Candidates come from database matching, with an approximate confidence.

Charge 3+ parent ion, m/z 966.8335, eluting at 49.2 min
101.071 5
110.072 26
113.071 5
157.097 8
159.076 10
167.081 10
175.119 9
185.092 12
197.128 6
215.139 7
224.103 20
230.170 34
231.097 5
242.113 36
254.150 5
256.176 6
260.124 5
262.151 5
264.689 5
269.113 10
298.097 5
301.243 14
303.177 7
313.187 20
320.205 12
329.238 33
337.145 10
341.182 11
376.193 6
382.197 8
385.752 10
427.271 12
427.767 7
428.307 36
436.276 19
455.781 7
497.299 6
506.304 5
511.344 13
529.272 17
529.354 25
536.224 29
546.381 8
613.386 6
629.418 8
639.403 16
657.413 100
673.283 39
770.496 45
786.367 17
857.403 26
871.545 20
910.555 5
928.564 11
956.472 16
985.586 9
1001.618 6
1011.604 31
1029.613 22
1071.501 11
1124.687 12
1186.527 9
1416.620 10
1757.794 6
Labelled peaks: y1 +R = 175.119; y2 +S = 262.151; y3 +N = 376.193; y4 +C[Carbamidomethyl] = 536.224; y5 +H = 673.283; y5²⁺ = 337.145; y6 +L = 786.367; y7 +A = 857.403; y8 +V = 956.472; y9 +D = 1071.501; y10 +D = 1186.527; y12 +TE = 1416.620; b1 +[TMT6plex]-V = 329.238; b2 +V = 428.307; b3 +T = 529.354; b4 +Q = 657.413; b5 +L = 770.496; b6 +T = 871.545; b7 +G = 928.564; b8 +T = 1029.613; b3-H2O = 511.344; b4-H2O = 639.403; b7-H2O = 910.555; b8-H2O = 1011.604; b9-H2O = 1124.687; a1 = 301.243; a4 = 629.418; a8 = 1001.618; int(GV) = 157.097; int(TG) = 159.076; int(PS-H2O) = 167.081; int(PS) = 185.092; int(LT-H2O) = 197.128; int(LT) = 215.139; int(PSG-H2O) = 224.103; int(TE) = 231.097; int(PSG) = 242.113; int(TGT) = 260.124; int(HC[Carbamidomethyl]) = 298.097; int(PSGV) = 341.182; imm. Q = 101.071; imm. H = 110.072; whole tag = 230.170
Shortlist:
* [TMT6plex]-VVTQLTGTLPSGVTEDDVALHC[Carbamidomethyl]NSR (near certain)
Mods: a TMT 6/10/11-plex tag on the N-terminus and carbamidomethylation on C22
Elemental formula: C119[13C]4H205N34[15N]O43S
Theoretical neutral mass: 2897.4756 Da
Precursor mass error: +1.1 ppm
Bond coverage: 19 of 24
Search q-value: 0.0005
Protein's organism: Mus musculus
Order not fixed by the main ion series: L9-V13, T14-E15

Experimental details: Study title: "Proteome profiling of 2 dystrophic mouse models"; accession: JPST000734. The material is from Mus musculus. The protease here was trypsin. Instrument and fragmentation method: Q Exactive, HCD.